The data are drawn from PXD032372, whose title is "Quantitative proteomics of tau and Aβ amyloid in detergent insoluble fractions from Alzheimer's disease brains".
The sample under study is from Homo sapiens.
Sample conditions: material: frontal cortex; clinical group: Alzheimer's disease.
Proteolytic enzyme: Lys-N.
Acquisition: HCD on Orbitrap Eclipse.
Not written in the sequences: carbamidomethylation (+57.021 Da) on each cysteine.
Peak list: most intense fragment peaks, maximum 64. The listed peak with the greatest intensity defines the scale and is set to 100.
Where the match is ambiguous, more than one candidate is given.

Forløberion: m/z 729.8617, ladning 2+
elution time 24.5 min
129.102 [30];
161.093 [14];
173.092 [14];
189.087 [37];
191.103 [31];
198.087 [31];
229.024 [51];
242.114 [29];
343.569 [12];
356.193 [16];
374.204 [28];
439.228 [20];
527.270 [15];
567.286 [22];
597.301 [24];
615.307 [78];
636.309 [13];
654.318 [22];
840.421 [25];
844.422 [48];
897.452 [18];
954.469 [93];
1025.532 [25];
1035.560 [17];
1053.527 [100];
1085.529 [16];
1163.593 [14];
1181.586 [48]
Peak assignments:
mz,ion
191.103,y_2 +TA
844.422,y_10
1085.529,y_13 +PGS
374.204,b_4
615.307,b_7 +PGS
840.421,b_10 +PGA
897.452,b_11 +G
954.469,b_12 +G
1053.527,b_13 +V
527.270,b_13++
1181.586,b_14 +Q
173.092,y_2-H2O
356.193,b_4-H2O
597.301,b_7-H2O
1163.593,b_14-H2O
1025.532,a_13
161.093,ST-CO internal
189.087,ST internal
242.114,GSP internal
439.228,PGAGGV internal
Proposed sequence: KTGSPGSPGAGGVQSTA - 0.99
Calculated mass: 1457.7110 Da
Precursor mass error: -1.5 ppm
Matched intensity: 78%
Cleavages seen: 8 of 16
Protein match: Cytoplasmic dynein 1 light intermediate chain 2 (DYNC1LI2, O43237)
Position in protein: 440-456
Species: Homo sapiens
Order not shown by the fragments: K1-S4, P5-S7, P8-A10, T16-A17